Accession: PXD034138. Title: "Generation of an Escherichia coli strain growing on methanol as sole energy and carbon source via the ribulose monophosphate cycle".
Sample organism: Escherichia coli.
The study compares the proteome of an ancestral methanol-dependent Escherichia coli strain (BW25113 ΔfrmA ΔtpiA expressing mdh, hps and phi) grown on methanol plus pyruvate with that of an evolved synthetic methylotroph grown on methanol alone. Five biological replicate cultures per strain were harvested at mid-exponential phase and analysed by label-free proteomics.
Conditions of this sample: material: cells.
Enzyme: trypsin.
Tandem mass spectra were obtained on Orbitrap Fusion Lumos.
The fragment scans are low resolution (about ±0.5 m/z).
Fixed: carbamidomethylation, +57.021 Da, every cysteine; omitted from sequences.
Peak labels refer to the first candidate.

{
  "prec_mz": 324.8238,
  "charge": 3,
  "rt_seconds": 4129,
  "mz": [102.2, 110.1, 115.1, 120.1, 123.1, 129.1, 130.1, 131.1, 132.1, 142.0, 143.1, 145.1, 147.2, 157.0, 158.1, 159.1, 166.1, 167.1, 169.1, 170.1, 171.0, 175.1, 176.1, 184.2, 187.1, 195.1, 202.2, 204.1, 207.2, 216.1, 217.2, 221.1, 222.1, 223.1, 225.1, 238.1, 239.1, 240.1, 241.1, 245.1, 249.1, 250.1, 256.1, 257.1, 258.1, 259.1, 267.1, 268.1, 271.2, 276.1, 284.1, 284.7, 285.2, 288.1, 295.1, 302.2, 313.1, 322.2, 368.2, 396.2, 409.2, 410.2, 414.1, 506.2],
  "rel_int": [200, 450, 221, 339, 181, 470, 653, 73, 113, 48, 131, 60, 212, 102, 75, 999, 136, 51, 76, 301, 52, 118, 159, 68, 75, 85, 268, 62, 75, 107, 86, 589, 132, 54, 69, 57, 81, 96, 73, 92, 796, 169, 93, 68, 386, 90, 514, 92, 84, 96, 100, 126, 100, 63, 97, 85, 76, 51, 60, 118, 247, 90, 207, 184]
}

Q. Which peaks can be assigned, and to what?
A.
147.2	y1 +K
276.1	y2 +E
267.1	b2 +EH
256.1	b4²⁺ +FP
129.1	y1-H2O
396.2	b3-H2O
239.1	a2
110.1	Imm-H
120.1	Imm-F
159.1	Imm-W

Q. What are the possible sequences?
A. EHFPWEK (very likely, 90%)